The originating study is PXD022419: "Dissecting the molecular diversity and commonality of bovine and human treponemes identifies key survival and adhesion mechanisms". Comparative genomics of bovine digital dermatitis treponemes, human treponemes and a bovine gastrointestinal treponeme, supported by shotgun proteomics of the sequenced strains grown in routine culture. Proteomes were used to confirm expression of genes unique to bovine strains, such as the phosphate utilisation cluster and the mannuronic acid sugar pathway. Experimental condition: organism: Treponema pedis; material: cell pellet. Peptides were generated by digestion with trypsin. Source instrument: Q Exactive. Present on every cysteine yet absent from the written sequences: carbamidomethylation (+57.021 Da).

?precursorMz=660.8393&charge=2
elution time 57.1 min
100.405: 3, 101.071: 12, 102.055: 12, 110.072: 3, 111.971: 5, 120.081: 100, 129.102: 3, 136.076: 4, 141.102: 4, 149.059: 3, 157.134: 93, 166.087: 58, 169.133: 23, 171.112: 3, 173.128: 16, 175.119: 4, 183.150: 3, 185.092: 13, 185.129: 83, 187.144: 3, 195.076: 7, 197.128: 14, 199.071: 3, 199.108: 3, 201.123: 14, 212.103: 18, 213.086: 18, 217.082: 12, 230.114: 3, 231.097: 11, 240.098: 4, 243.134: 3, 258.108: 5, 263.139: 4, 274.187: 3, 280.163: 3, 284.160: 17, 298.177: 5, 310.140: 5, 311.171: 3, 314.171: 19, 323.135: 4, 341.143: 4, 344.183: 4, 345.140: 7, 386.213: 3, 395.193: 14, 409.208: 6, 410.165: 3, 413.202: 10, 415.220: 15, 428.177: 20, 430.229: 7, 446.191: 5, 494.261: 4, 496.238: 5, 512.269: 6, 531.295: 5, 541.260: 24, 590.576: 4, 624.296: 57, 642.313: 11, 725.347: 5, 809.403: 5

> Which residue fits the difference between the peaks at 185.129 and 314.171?
The gap is 129.042, which matches glutamate (E), residue mass 129.043.

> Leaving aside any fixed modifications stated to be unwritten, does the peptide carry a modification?
The answer is no.

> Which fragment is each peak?
y1 (166.087); y4 (494.261); y7 (809.403); b2 (185.129); b3 (314.171); b4 (415.220); b5 (512.269); a2 (157.134); int. PV-CO (169.133); int. TP-CO (171.112); int. TV-CO (173.128); int. PV (197.128); int. SE-H2O (199.071); int. TP (199.108); int. TV (201.123); int. QT-H2O (212.103); int. ET-H2O (213.086); int. SE (217.082); int. QT (230.114); int. ET (231.097); int. EQ-H2O (240.098); int. LE (243.134); int. EQ (258.108); int. TPV-H2O (280.163); int. PVS (284.160); int. TPV (298.177); int. LET (344.183); int. SEQ (345.140); int. PVSE (413.202); int. SEQT (446.191); int. PVSEQ (541.260); int. PVSEQT (642.313); Q immonium (101.071); E immonium (102.055); F immonium (120.081)

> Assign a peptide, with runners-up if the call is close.
#1 ALETPVSEQTVF [secure, 99%]

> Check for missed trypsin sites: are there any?
No, none.

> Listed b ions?
b2, b3, b4 and b5.

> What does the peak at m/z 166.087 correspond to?
It is y1 at m/z 166.087: the last residue (F), charge 1+.